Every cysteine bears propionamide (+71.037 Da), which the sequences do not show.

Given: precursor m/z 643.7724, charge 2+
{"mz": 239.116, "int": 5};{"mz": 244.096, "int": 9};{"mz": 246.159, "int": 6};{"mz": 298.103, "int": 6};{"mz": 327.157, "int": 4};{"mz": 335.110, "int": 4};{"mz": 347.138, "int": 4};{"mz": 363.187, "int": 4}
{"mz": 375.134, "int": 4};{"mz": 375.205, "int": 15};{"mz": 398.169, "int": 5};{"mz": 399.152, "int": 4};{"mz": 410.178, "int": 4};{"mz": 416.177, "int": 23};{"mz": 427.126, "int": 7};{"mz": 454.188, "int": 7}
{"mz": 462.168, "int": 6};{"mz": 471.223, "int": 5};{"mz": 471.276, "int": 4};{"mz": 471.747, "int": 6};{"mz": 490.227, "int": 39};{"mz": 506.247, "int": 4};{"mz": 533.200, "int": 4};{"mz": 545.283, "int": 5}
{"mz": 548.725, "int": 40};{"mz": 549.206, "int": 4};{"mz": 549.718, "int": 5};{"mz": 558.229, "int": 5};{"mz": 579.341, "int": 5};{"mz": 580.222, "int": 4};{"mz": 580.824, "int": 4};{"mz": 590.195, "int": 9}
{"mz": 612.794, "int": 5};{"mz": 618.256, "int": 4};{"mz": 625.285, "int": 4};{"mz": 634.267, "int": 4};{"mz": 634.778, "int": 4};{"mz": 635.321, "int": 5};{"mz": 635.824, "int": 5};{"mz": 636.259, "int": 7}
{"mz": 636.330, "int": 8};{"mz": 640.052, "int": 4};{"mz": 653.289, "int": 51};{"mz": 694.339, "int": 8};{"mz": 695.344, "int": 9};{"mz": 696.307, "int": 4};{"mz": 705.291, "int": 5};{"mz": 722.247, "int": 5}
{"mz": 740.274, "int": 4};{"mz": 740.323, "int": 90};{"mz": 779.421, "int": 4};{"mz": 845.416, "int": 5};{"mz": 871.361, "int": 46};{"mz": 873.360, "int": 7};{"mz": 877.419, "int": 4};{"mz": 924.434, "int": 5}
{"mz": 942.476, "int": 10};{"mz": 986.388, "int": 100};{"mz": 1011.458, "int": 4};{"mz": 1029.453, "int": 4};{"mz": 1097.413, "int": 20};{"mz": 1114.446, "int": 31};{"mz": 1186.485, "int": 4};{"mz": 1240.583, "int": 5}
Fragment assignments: y2 246.159, internal QDM 375.134, b4-H2O 398.169, b4-NH3 399.152, b4 416.177, internal QDMS 462.168, y4 490.227, y9-H2O++ 548.725, y9-NH3++ 549.206, y5-NH3 636.259, y5 653.289, y6 740.323, y7 871.361, y8 986.388, y9-NH3 1097.413, y9 1114.446
Peptide call: TAQDMSYDEAR
Reliability: 0.99
PTMs: none | Precursor error: +4.5 ppm | Explained intensity: 65% | Cleavages seen: 7 of 10 | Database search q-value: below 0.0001 | Protein's organism: Homo sapiens | Termini: one end was not made by the enzyme | Order not fixed by the main ion series: T1-A2, D8-E9, A10-R11

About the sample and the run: Material from Homo sapiens was analysed. Experimental condition: material: cerebral cortex; clinical group: Alzheimer disease; extract: sarkosyl-insoluble fraction. The digesting enzyme was trypsin. Run on timsTOF Pro.